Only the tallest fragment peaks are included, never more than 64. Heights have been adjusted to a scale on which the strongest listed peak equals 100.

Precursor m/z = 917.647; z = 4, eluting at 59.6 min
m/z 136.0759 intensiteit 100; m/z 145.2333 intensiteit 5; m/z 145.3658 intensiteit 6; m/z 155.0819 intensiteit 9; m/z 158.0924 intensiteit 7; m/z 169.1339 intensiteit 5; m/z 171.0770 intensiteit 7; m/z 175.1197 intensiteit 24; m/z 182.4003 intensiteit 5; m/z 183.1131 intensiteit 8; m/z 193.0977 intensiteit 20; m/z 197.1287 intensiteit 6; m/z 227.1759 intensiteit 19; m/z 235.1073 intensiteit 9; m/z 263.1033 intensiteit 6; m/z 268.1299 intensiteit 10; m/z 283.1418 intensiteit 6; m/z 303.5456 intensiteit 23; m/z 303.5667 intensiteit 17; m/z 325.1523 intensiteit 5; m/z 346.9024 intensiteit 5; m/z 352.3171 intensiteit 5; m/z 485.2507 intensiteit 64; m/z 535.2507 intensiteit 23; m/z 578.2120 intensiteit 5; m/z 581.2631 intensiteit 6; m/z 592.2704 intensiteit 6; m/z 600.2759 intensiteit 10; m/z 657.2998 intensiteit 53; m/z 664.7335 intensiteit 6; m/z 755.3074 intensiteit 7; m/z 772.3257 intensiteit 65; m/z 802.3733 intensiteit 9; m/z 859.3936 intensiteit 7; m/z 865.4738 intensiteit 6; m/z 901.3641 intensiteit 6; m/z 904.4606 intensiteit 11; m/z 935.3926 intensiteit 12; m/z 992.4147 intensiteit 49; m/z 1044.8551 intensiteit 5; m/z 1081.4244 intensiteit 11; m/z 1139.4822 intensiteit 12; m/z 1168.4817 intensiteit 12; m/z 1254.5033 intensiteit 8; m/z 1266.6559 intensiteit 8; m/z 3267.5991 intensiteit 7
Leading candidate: no reliable match

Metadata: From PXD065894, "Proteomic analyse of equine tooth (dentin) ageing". The sample was taken from Equus caballus. Dentin powder decalcified with EDTA, then guanidine hydrochloride extraction, dialysis, trypsin digestion, C18 ZipTip desalting; nano-LC C18 90 min gradient, Q Exactive HF DDA top16 HCD, label-free quantification. Sample details: material: dentin. Digestion of the proteins employed trypsin. Acquisition was done on Q Exactive HF.